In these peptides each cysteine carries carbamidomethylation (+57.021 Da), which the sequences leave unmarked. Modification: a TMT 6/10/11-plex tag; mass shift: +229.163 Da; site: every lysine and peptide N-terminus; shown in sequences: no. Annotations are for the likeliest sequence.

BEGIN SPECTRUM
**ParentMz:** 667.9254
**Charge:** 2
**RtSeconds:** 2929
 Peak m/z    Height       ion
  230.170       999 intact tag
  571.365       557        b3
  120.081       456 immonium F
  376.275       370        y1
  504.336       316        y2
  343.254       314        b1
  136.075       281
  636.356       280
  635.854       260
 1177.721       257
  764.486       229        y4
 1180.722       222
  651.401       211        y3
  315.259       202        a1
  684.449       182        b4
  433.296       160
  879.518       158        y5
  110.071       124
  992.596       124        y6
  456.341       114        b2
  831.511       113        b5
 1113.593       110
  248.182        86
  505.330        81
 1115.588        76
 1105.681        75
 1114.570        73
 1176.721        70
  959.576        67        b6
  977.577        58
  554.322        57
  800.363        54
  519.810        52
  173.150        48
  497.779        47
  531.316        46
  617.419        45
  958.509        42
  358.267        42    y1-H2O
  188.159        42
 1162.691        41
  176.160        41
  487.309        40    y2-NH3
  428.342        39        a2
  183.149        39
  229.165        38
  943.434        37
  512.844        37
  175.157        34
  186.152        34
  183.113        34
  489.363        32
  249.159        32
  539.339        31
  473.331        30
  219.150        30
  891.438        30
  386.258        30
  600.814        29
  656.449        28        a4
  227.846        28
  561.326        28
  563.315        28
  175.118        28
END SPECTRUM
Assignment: LIDIFQK
Conf.: 85%
Other contenders: LLDFLQK, 10%
Another sequence also explains some of the peaks.
Error: -1.0 ppm | Explained intensity: 58% | Backbone bonds with an ion: 6 of 6 | Protein match: Cyclic GMP-AMP phosphodiesterase SMPDL3A (SMPDL3A, Q92484) | Measured neutral mass: 1333.836 Da

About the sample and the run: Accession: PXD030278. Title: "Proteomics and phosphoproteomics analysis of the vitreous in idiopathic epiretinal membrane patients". The sample was sourced from Homo sapiens. Recorded for this sample: material: vitreous humor. Proteins were subjected to digestion with trypsin. The mass spectrometer used was Orbitrap Exploris 480, with HCD as the fragmentation method.